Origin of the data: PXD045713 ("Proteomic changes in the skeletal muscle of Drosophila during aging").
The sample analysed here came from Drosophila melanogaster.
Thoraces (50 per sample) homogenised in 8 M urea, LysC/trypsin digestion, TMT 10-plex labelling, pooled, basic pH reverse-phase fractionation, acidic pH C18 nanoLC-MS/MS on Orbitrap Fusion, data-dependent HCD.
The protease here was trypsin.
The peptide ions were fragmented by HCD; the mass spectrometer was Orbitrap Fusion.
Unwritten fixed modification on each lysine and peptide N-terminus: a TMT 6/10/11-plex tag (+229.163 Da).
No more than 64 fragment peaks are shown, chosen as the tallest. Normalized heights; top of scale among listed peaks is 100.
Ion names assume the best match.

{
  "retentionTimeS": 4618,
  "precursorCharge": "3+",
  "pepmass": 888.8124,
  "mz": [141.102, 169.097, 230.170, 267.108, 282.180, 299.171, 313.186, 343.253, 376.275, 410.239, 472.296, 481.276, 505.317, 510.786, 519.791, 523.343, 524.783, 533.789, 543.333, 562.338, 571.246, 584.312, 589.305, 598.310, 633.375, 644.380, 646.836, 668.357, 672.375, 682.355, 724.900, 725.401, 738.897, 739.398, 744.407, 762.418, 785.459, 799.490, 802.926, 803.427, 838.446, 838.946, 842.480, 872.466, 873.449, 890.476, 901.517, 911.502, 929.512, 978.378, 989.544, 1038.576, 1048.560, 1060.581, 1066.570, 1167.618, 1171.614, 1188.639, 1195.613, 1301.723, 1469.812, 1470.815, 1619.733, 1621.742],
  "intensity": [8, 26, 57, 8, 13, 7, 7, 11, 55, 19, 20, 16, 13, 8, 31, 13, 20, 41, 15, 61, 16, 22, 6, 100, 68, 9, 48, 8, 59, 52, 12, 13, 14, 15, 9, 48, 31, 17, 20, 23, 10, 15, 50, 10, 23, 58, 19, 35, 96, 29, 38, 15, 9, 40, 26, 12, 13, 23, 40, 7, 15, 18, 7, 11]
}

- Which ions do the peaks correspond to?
  int PA-CO at 141.10; int PA at 169.10; tag ion at 230.17; int HE at 267.11; int PAI at 282.18; int QAV at 299.17; int AIQ at 313.19; b(1) at 343.25; y(1) at 376.28; int PAIQ at 410.24; b(2) at 472.30; int PAIQA at 481.28; y(2) at 505.32; b(8)-H2O++ at 524.78; b(8)++ at 533.79; b(3) at 543.33; y(3) at 562.34; b(9)-H2O++ at 589.31; b(9)++ at 598.31; y(4) at 633.38; a(4) at 644.38; b(10)++ at 646.84; b(4) at 672.38; b(11)++ at 682.36; b(12)++ at 738.90; b(12)++ iso1 at 739.40; y(5)-H2O at 744.41; y(5) at 762.42; b(5) at 785.46; b(13)++ at 802.93; b(13)++ iso1 at 803.43; b(14)++ at 838.45; b(14)++ iso1 at 838.95; b(6) at 842.48; y(6)-H2O at 872.47; y(6)-NH3 at 873.45; y(6) at 890.48; a(7) at 901.52; b(7)-H2O at 911.50; b(7) at 929.51; y(7) at 989.54; a(8) at 1038.58; b(8)-H2O at 1048.56; y(8) at 1060.58; b(8) at 1066.57; a(9) at 1167.62; y(9)-NH3 at 1171.61; y(9) at 1188.64; b(9) at 1195.61; y(10) at 1301.72; y(12) at 1469.81; y(12) iso1 at 1470.82

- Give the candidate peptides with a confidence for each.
  LEAELGSHEPAIQAVQEAGEK, 99%

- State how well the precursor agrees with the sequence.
  The computed m/z is 888.8130; the error is therefore -0.7 ppm.

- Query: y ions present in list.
  y1, y2, y3, y4, y5, y6, y7, y8, y9, y10 and y12.

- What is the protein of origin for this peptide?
  Spectrin alpha chain (alpha-Spec, P13395), residues 1757 to 1777.